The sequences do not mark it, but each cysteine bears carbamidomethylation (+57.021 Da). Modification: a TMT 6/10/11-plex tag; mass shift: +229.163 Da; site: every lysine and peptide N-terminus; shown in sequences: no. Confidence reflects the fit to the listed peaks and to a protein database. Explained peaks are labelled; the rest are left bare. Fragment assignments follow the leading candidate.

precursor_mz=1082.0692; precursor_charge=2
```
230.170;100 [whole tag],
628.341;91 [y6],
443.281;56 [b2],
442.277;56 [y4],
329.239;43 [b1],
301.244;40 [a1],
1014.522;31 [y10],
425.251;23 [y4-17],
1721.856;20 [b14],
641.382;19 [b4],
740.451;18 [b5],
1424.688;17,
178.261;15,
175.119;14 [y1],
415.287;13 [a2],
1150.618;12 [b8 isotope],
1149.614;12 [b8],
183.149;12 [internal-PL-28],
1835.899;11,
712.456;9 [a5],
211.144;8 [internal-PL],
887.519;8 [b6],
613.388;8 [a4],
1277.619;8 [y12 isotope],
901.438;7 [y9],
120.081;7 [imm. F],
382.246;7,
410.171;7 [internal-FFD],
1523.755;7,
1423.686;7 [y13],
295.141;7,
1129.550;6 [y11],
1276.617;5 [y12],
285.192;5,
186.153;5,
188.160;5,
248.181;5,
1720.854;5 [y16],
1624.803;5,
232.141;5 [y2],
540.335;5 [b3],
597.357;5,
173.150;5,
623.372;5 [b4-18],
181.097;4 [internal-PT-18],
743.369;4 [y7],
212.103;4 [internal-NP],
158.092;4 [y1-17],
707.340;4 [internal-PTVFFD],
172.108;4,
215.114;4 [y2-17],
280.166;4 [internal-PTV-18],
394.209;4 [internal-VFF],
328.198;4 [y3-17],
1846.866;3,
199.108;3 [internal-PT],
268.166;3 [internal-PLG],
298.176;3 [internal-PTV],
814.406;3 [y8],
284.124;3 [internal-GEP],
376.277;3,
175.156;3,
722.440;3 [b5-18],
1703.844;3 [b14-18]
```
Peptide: VNPTVFFDISADGEPLGR [99%]
Theoretical neutral mass: 2162.1211 Da | Mass error: +1.3 ppm | Bond coverage: 15 of 17 | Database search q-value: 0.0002 | Measured neutral mass: 2162.124 Da | Order taken from the database: G13-E14, P15-L16

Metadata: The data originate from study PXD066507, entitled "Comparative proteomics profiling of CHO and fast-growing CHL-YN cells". organism=Cricetulus griseus. Sample conditions: tmt channels: CHO-K1-IgG cells, CHL-YN-IgG cells, lung tissue (triplicates); fraction: 12. The enzyme used for digestion was trypsin. Acquisition: HCD on Orbitrap Fusion Lumos.